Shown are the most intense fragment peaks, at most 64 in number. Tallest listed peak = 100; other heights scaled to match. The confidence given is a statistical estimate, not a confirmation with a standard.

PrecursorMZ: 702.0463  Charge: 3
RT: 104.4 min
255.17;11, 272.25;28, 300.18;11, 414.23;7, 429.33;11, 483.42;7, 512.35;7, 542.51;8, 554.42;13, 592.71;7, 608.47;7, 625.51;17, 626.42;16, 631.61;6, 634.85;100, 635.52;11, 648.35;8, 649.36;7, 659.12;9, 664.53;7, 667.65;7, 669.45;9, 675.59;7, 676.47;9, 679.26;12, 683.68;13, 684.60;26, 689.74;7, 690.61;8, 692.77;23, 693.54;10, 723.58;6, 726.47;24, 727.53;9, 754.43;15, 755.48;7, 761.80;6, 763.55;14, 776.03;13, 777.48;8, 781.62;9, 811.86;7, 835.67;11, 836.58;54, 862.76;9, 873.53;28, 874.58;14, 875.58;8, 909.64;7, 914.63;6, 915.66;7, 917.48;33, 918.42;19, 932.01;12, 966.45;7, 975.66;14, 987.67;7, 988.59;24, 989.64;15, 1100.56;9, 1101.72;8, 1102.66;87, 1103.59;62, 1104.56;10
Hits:
1) K(+8)NEIETLPFDQNLAQLSK(+8) (0.99)
Mods: a heavy SILAC label on K1 and a heavy SILAC label on K18
Backbone bonds with an ion: 6 of 17
Protein match: Septation ring formation regulator EzrA (ezrA, A6QHQ1)
Residues: 38-55
Observed mass: 2103.117 Da
Order not fixed by the main ion series: K1-L7, P8-D10, N12-L13, Q15-L16, S17-K18
Ion assignments: y(11)^2 (634.85) | b(7) (836.58) | y(7)-H2O (763.55) | b(17)^2 or y(17)-H2O^2 (975.66) | b(13)^2 (776.03) | y(5) (554.42) | b(16)^2 (932.01) | y(7) (781.62) | y(4) (483.42) | y(8) (909.64)

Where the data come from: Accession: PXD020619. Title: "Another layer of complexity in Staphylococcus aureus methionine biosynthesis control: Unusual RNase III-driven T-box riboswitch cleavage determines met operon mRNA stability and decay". Material from Staphylococcus aureus subsp. aureus str. Newman was analysed. Protease: trypsin. Precursors were fragmented using CID. Fragment masses are of low resolution, good to about 0.5 m/z.